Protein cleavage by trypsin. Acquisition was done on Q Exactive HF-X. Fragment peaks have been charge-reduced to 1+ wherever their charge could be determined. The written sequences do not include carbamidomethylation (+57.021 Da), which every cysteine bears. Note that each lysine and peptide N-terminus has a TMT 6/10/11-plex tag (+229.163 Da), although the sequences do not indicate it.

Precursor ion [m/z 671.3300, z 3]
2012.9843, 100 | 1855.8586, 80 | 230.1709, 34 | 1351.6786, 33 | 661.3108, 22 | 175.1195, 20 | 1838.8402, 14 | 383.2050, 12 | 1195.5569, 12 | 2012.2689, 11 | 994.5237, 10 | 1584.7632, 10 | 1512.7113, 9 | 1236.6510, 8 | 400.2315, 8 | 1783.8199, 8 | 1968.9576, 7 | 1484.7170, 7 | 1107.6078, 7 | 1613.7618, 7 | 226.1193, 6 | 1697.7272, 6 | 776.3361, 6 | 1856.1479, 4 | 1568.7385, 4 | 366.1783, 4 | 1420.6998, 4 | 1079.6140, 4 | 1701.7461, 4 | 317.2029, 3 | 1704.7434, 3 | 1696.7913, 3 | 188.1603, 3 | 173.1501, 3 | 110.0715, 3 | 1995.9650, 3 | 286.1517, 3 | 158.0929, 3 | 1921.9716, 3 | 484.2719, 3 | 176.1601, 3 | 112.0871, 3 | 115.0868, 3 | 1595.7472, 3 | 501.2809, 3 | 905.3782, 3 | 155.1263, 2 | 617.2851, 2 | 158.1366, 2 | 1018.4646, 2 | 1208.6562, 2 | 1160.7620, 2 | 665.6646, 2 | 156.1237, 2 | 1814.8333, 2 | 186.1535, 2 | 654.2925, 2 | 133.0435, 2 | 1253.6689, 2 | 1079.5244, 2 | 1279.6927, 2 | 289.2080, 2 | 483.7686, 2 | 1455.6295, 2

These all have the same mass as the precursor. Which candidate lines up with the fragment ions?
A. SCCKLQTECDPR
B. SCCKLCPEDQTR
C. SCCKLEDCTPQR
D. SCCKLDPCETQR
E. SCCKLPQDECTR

C
Number of matched b and y ions: 6 for A, 6 for B, 12 for C, 6 for D and 6 for E.

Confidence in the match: near certain, 99%
Fragment matches:
| m/z | ion |
|---|---|
| 112.0871 | immonium R-NH3 |
| 133.0435 | immonium C(cam) |
| 158.0929 | y1-NH3 |
| 175.1195 | y1 |
| 230.1709 | whole tag |
| 286.1517 | y2-NH3 |
| 289.2080 | a1 |
| 317.2029 | b1 |
| 383.2050 | y3-NH3 |
| 400.2315 | y3 |
| 501.2809 | y4 |
| 661.3108 | y5 |
| 776.3361 | y6 |
| 905.3782 | y7 |
| 994.5237 | b4 |
| 1018.4646 | y8 |
| 1079.6140 | a5 |
| 1107.6078 | b5 |
| 1208.6562 | a6 |
| 1236.6510 | b6 |
| 1351.6786 | b7 |